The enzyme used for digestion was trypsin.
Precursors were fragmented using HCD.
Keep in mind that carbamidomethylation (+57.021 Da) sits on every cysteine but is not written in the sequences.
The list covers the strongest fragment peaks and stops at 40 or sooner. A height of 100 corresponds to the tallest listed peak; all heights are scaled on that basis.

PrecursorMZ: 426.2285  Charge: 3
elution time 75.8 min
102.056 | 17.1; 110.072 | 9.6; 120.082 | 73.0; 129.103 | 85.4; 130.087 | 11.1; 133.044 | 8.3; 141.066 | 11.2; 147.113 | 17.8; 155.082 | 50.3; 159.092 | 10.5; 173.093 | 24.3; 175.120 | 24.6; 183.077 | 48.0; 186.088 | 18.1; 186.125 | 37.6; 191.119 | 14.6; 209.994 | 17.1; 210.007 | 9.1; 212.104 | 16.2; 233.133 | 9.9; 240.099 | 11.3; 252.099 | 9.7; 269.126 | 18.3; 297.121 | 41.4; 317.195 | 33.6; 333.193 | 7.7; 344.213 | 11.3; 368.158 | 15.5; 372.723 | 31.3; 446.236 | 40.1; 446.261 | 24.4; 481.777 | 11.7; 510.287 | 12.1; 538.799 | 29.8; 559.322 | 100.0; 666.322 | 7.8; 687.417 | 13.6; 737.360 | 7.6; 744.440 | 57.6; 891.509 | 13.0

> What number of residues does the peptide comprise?
The peptide is 13 residues long.

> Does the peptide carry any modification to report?
No, there is none to report.

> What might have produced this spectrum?
EAGGAFGKLEAAR
Confidence: high, 99%

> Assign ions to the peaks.
y5 at 559.322, Imm-F at 120.082, y7 at 744.440, b2-H2O at 183.077, b4-H2O at 297.121, y4 at 446.236, internal GK at 186.125, y3 at 317.195, y7++ at 372.723, y11++ at 538.799, y1 at 175.120, y8++ at 446.261, a2 at 173.093, internal AGG at 186.088, a1 at 102.056, b5-H2O at 368.158, y6 at 687.417, y8 at 891.509, y10++ at 510.287, y9++ at 481.777, y6++ at 344.213, b3-H2O at 240.099, internal FGK at 333.193

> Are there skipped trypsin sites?
Missed sites: 1, after K8.

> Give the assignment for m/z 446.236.
m/z 446.236 is y4: the last 4 residues (EAAR), charge 1+.

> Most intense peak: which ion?
m/z 559.322 = y5; the last 5 residues (LEAAR), charge 1+.

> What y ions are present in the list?
y1, y3, y4, y5, y6, y7, y8, y9, y10 and y11.